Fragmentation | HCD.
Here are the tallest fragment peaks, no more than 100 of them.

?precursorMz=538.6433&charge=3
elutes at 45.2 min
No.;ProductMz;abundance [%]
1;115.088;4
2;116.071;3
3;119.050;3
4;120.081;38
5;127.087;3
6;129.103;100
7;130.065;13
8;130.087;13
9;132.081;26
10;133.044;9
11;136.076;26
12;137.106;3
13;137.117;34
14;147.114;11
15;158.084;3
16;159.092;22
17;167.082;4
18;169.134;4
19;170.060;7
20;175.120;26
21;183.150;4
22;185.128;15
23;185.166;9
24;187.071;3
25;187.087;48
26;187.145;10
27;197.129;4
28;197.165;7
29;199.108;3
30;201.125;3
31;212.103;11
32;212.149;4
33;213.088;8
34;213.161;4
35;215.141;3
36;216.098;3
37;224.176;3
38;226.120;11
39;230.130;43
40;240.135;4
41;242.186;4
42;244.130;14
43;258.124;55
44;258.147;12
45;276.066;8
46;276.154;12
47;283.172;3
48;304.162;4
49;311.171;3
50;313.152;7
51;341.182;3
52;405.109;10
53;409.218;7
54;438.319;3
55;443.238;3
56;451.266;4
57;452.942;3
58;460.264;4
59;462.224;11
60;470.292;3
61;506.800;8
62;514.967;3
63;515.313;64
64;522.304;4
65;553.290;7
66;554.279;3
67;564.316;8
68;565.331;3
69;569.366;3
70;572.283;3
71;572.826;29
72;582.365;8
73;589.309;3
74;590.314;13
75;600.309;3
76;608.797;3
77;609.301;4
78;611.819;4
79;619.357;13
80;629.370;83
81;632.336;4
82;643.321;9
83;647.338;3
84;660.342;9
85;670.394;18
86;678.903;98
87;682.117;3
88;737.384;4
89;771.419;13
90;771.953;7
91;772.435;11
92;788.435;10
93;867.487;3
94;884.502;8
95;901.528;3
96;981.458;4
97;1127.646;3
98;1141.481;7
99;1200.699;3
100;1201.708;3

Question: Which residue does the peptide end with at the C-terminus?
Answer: R, that is, arginine.

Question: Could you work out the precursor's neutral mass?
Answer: A neutral mass of 1612.908 Da follows from (m/z − 1.00728) × 3.

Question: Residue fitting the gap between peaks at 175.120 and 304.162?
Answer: For a gap of 129.042, the match is glutamate (E), with residue mass 129.043.

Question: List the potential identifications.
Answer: AWVLDKLKAERER, secure

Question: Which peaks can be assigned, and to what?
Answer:
159.092,imm(W)
175.120,y1
185.166,int VL-CO
213.161,int VL
230.130,a2
242.186,int KL
244.130,int DK
258.124,b2
304.162,y2
443.238,y3-NH3
451.266,y7^2+
452.942,y11^3+
460.264,y3
506.800,y8-NH3^2+
514.967,y12^3+
515.313,y8^2+
564.316,y9-NH3^2+
572.283,y4-NH3
572.826,y9^2+
589.309,y4
629.370,y10^2+
643.321,y5-NH3
660.342,y5
670.394,y11-NH3^2+
678.903,y11^2+
771.419,y6-NH3
771.953,y12^2+
788.435,y6
884.502,y7-NH3
901.528,y7